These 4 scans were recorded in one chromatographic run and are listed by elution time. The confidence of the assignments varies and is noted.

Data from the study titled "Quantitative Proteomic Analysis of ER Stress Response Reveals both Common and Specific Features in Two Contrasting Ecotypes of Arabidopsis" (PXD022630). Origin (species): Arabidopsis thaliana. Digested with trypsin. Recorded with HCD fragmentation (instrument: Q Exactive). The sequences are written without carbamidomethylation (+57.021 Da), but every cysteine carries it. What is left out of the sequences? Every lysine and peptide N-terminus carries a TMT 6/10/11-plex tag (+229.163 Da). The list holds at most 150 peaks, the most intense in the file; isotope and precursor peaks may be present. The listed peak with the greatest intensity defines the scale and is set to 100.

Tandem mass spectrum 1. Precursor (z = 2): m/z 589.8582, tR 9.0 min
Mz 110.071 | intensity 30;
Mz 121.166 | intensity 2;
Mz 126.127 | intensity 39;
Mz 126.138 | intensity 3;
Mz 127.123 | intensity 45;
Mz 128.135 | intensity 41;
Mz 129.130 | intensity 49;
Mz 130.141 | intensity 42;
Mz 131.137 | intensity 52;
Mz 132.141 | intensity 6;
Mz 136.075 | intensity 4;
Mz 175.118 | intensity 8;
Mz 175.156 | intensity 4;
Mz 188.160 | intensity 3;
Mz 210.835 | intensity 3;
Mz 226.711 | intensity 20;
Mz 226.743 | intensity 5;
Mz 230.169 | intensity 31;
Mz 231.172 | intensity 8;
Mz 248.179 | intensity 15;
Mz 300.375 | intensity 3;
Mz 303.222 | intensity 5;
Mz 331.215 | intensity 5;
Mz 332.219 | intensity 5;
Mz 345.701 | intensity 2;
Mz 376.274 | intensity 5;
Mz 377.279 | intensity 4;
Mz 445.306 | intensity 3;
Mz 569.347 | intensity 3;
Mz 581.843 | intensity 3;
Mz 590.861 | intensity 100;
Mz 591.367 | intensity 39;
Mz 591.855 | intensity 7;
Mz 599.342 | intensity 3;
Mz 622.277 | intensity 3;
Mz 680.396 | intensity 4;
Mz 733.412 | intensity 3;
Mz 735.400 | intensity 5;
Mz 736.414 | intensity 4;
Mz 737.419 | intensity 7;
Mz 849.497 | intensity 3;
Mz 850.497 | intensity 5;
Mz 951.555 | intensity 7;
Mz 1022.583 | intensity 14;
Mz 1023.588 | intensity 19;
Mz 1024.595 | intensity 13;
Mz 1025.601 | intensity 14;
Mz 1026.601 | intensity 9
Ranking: no reliable match

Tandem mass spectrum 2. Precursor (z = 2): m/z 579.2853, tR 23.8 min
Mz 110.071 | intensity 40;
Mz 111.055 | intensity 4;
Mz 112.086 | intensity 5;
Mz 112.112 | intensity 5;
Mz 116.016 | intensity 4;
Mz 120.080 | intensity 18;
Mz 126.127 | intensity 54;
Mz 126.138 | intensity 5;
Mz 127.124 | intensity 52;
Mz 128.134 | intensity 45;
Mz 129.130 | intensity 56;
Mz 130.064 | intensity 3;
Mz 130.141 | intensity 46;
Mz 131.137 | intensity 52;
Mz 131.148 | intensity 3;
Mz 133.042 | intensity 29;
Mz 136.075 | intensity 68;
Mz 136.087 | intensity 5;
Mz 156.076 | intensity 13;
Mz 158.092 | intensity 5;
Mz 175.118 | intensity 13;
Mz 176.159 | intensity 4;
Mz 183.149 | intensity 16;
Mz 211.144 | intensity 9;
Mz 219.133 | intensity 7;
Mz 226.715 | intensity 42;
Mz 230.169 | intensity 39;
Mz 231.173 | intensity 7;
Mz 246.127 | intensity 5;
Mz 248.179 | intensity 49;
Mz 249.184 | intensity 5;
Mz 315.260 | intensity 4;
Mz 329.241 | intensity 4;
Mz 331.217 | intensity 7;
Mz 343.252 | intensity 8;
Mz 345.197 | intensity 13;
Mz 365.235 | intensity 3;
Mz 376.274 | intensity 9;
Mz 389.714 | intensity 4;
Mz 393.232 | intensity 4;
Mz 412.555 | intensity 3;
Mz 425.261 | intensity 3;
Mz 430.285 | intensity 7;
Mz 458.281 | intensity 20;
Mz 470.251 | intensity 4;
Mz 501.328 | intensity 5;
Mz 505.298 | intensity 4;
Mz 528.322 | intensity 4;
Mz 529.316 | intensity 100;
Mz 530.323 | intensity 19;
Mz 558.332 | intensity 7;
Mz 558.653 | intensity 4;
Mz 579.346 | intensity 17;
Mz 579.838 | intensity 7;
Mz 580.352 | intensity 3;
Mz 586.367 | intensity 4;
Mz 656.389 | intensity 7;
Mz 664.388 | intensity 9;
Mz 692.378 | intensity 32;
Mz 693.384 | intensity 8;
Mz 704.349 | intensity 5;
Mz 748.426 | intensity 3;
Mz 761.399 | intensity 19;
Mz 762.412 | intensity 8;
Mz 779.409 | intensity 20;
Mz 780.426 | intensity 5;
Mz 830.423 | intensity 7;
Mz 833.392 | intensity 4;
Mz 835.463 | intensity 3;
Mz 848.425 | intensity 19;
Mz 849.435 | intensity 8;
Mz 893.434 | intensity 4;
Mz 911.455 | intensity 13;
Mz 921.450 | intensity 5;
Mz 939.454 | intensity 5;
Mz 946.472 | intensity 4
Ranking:
1. DLAYSCLS (confidence 90%)
Interpreted peaks:
  219.133 y2
  345.197 b1
  458.281 b2
  529.316 b3
  692.378 b4
  779.409 b5
  939.454 b6
  761.399 b5-H2O
  430.285 a2
  501.328 a3
  664.388 a4
  911.455 a6
  133.042 imm(C(cam))
  136.075 imm(Y)
  230.169 cleaved tag
  126.127 reporter ion
  127.124 reporter ion
  128.134 reporter ion
  129.130 reporter ion
  130.141 reporter ion
  131.137 reporter ion
  131.148 reporter ion
  231.173 cleaved tag iso1
  530.323 b3 iso1
  693.384 b4 iso1
  762.412 b5-H2O iso1
  780.426 b5 iso1

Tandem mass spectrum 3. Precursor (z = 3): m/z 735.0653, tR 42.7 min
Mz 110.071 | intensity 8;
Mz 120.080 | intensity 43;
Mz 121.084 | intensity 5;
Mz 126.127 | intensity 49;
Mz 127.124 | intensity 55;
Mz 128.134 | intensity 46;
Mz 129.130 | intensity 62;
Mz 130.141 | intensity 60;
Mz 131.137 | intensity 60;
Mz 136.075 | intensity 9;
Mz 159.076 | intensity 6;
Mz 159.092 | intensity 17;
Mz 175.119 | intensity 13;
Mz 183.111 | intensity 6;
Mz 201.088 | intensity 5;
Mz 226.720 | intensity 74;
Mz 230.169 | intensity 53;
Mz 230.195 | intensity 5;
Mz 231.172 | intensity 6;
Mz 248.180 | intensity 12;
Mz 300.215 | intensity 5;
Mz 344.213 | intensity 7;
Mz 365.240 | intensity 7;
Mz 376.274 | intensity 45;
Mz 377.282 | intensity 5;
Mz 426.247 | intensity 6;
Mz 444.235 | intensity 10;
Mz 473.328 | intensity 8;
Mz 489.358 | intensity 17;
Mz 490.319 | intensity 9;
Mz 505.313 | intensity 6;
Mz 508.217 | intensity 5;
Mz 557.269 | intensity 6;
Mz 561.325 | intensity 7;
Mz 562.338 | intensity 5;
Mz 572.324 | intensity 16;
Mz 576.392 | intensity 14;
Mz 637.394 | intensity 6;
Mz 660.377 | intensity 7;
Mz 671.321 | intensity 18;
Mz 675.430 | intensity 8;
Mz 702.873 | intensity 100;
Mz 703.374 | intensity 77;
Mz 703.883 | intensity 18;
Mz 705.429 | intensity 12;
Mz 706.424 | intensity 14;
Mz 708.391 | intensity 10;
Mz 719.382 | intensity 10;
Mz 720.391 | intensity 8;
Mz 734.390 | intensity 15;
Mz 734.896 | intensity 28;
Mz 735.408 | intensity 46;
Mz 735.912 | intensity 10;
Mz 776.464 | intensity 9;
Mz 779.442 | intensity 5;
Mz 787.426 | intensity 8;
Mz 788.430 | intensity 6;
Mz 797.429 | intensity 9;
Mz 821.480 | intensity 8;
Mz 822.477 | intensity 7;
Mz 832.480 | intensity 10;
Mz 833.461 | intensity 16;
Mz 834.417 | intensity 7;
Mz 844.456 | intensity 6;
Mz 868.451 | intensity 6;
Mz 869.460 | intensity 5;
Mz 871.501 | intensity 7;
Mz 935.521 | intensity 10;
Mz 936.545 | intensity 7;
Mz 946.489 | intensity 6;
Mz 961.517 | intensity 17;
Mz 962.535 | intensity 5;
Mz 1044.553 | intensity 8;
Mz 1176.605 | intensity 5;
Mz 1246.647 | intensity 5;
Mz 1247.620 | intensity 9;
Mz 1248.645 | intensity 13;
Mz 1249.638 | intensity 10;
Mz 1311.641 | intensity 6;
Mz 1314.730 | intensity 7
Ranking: no confident match

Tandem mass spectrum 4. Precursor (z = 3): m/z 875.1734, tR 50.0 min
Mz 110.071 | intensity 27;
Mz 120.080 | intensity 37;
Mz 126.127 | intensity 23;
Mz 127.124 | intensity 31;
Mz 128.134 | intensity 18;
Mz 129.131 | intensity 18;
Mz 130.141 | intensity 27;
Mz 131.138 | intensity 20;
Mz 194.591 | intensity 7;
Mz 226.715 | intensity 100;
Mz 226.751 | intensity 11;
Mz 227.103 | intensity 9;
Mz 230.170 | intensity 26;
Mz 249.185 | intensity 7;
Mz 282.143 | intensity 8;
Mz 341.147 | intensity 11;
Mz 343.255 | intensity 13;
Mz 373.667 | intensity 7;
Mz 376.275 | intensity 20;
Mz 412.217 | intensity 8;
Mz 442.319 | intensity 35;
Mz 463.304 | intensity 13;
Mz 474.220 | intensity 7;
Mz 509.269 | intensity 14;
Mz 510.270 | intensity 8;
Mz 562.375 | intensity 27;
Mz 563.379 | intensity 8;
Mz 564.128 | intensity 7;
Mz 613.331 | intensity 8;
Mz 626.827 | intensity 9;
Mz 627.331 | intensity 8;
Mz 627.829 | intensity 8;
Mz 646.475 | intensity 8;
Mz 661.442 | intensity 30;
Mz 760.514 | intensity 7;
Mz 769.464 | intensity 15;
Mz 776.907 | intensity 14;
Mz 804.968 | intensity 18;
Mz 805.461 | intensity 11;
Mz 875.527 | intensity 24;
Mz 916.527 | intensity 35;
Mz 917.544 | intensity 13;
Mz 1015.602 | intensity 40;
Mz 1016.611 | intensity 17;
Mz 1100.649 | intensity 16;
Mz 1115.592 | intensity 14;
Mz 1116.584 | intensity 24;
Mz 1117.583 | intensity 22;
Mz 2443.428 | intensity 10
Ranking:
1. LVPETFVPPSLNPENVVVSK (confidence 99%)
Interpreted peaks:
  376.275 y1
  463.304 y2
  562.375 y3
  661.442 y4
  760.514 y5
  1100.649 y8
  804.968 y13^2+
  343.255 b1
  442.319 b2
  769.464 b5
  916.527 b6
  1015.602 b7
  227.103 int. PE
  282.143 int. PPS
  341.147 int. NPE
  412.217 int. PSLN
  509.269 int. PPSLN
  120.080 imm(F)
  230.170 cleaved tag
  126.127 reporter ion
  127.124 reporter ion
  128.134 reporter ion
  129.131 reporter ion
  130.141 reporter ion
  131.138 reporter ion
  510.270 int. PPSLN iso1
  563.379 y3 iso1
  805.461 y13^2+ iso1
  917.544 b6 iso1
  1016.611 b7 iso1